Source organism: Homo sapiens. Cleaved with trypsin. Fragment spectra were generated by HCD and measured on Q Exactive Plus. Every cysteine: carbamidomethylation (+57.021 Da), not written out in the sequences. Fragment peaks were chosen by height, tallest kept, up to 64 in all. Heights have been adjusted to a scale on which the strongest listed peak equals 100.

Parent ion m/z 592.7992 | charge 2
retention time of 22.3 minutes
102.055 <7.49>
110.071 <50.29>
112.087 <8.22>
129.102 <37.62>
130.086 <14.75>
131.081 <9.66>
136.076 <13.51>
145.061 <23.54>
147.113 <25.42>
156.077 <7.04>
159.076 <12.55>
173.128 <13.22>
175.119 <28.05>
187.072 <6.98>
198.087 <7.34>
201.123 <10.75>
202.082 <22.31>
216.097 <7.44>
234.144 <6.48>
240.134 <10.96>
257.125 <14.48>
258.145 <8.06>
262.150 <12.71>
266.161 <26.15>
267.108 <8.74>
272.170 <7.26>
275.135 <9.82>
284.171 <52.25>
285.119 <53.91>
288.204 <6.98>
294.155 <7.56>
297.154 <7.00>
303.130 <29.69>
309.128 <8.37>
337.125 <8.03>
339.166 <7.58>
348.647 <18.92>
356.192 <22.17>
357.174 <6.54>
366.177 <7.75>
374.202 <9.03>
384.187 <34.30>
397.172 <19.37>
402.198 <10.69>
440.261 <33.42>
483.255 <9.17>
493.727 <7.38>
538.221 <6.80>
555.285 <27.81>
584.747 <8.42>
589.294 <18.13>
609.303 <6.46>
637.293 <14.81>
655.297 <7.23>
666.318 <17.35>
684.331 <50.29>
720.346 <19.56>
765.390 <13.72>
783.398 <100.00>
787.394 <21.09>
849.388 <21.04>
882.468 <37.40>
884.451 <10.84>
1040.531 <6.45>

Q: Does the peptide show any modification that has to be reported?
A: Yes, modified as follows: deamidation on N8.

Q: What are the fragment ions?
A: {"E immonium": 102.055, "H immonium": 110.071, "y1-H2O": 129.102, "y1-NH3": 130.086, "int. GT-CO": 131.081, "b2": 145.061, "y1": 147.113, "int. GT": 159.076, "int. TV-CO": 173.128, "int. GGT-H2O": 198.087, "int. TV": 201.123, "b3": 202.082, "int. GGT": 216.097, "int. GTV-H2O": 240.134, "int. GTV": 258.145, "y2-H2O": 266.161, "a4": 275.135, "y2": 284.171, "b4-H2O": 285.119, "int. GVH": 294.155, "b4": 303.130, "a5": 374.202, "b5-H2O": 384.187, "b5": 402.198, "y4": 440.261, "b6-H2O": 483.255, "y5": 555.285, "y6-H2O": 666.318, "y6": 684.331, "y7-H2O": 765.390, "y7": 783.398, "y8": 882.468, "y10": 1040.531}

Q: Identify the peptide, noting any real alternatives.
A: SGGTVVEN[Deamidated]GVHK
Estimated confidence: 99%

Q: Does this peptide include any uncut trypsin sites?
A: None present.

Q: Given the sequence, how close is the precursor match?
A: Error in ppm: +0.4 (calculated m/z 592.7989).

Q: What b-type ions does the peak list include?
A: b2, b3, b4 and b5.